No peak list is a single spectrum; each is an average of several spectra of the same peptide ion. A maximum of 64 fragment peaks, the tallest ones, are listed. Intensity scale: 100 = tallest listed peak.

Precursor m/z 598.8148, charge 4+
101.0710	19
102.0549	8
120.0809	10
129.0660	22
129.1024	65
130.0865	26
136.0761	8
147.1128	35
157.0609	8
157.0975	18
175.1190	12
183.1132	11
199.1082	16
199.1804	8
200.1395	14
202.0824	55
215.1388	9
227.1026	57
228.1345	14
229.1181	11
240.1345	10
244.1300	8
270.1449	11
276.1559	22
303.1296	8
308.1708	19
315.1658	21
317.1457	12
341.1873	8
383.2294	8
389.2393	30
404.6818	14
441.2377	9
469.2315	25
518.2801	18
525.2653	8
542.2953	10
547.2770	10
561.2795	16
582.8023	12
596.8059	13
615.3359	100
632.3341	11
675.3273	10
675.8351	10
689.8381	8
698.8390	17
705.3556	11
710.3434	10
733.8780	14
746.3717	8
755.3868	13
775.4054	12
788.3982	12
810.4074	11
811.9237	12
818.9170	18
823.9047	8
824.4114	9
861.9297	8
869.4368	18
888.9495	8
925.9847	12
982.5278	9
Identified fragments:
615.3359: y_5
129.1024: y_1-H2O
147.1128: y_1
389.2393: y_3
130.0865: y_1-NH3
469.2315: internal PELE
129.0660: b_2
276.1559: y_2
315.1658: b_4
101.0710: a_2
308.1708: y_5++
518.2801: y_4
869.4368: y_16++
200.1395: a_3
228.1345: b_3
925.9847: y_17++
542.2953: b_6
982.5278: y_18++
525.2653: b_6-NH3
102.0549: immonium E
244.1300: internal GVS
Peptide: AGVSNLLDILSAVTGQSIPELEK with a potassium ion in place of a proton (+37.956 Da) (unlocalised)
How sure: 99%
Alternative assignments: -
Source protein: Tryptophan--tRNA ligase (trpS, P00954)
Protein's organism: Escherichia coli

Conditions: Organism(s): Escherichia coli. Tandem mass spectra were obtained by HCD.